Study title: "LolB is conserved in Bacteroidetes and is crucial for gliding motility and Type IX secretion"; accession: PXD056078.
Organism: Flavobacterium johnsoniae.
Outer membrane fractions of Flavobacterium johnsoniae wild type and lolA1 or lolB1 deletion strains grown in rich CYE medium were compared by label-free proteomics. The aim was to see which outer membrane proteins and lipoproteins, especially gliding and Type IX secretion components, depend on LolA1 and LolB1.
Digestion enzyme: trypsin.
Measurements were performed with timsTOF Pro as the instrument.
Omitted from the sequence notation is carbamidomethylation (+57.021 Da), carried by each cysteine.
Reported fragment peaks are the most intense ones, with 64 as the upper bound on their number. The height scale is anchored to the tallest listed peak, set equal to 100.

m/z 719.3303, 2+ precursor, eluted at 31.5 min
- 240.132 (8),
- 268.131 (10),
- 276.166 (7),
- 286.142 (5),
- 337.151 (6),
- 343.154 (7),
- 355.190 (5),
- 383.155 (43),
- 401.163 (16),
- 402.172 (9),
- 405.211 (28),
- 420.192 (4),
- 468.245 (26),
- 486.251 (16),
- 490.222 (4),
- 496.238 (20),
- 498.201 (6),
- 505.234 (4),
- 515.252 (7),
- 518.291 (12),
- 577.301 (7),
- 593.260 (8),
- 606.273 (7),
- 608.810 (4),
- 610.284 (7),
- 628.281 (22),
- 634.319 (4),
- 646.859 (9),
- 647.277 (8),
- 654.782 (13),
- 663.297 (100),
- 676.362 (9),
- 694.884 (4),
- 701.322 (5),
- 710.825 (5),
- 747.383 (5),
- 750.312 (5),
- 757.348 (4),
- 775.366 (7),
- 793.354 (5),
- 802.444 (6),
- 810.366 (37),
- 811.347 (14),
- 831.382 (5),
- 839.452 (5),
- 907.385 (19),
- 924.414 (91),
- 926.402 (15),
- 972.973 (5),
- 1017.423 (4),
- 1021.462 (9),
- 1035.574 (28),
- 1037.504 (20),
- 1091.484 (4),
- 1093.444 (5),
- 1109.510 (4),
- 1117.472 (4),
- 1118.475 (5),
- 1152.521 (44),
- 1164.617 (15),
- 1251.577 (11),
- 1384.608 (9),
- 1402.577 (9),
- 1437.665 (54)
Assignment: EGVDINFGTNDEK
Certainty: 99%
Close rivals: none
Modified residues: none
Formula: C60H92N16O25
Calculated mass: 1436.6420 Da
Matched intensity: 50%
Bonds covered: 8 of 12
From protein: 4-hydroxythreonine-4-phosphate dehydrogenase (SAMN05444388_111148, A0A1M5TIW6)
Precursor neutral mass: 1436.646 Da
Residues whose order the peaks leave open: E1-G2, N10-K13
Assignments: 268.131 b3-H2O | 286.142 b3 | 383.155 b4-H2O | 401.163 b4 | 420.192 int. NFGT | 496.238 b5-H2O | 505.234 y4 | 606.273 y5 | 610.284 b6-H2O | 663.297 y6 | 710.825 prec-NH3^2+ | 757.348 b7-H2O | 775.366 b7 | 810.366 y7 | 907.385 y8-NH3 | 924.414 y8 | 1037.504 y9 | 1152.521 y10 | 1251.577 y11